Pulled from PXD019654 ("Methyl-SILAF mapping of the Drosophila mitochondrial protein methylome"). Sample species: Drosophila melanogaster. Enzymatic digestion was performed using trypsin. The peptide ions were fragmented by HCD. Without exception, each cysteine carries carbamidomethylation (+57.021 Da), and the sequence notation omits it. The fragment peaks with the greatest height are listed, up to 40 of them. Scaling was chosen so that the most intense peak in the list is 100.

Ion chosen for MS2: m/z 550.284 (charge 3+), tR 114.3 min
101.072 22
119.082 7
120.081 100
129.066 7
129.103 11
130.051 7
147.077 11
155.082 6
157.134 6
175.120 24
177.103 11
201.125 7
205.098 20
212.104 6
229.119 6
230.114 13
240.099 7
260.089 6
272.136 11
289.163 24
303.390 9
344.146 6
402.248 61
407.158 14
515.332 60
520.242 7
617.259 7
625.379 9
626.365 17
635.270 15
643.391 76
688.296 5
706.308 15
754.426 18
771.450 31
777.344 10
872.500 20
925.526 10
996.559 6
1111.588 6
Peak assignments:
ion	m/z
imm(Q)	101.07
imm(F)	120.08
y1	175.12
a2	177.10
DL-CO internal	201.13
b2	205.10
TQ-H2O internal	212.10
DL internal	229.12
TQ internal	230.11
GSD internal	260.09
y2-NH3	272.14
y2	289.16
DLD internal	344.15
y3	402.25
b4	407.16
y4	515.33
b5	520.24
b6-H2O	617.26
y5-NH3	626.37
b6	635.27
y5	643.39
b7-H2O	688.30
b7	706.31
y6-NH3	754.43
y6	771.45
b8	777.34
y7	872.50
y8-H2O	925.53
y9-H2O	996.56
y10-H2O	1111.59
Assignment: FGSDLDAATQQLLNR - 0.99
Theoretical neutral mass: 1647.8216 Da; Bond coverage: 12 of 14; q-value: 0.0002; Protein match: ATP synthase subunit alpha, mitochondrial (blw, P35381); Protein's organism: Drosophila melanogaster; Precursor neutral mass: 1647.830 Da; Peptide ends: one end was not made by the enzyme; Order not fixed by the main ion series: F1-G2, S3-D4